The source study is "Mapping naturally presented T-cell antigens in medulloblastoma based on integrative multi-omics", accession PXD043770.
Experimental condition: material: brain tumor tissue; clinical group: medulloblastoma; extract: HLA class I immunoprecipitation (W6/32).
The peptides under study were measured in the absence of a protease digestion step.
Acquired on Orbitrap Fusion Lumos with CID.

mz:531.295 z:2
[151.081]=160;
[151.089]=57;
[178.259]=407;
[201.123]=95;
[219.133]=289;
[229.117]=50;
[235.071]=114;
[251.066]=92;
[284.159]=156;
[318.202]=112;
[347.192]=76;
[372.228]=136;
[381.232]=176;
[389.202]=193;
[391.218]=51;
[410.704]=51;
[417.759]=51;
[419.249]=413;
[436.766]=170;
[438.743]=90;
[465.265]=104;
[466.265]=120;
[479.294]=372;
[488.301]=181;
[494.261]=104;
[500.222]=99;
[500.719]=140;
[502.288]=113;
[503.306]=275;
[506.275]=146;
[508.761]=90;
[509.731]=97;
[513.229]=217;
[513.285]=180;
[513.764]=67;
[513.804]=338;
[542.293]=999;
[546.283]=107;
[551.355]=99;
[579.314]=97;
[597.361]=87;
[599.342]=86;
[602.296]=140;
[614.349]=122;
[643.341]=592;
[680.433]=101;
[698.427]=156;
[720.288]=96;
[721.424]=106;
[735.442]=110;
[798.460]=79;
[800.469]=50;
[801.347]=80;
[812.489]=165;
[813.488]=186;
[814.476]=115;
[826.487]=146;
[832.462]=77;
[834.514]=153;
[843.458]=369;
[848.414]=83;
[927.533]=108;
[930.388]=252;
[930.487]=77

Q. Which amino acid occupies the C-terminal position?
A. The residue is leucine or isoleucine (L/I).

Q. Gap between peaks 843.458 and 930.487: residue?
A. The peaks are 87.029 apart, matching serine (S) with residue mass 87.032.

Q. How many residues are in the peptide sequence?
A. Length: 10 residues.

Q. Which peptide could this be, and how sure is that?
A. NVTNITTVSL (very strong)

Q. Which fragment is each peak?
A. 542.293: b5, 643.341: b6, 419.249: y4, 843.458: b8, 219.133: y2, 389.202: internal-TTVS, 502.288: y5-H2O, 318.202: y3, 201.123: y2-H2O, 930.487: b9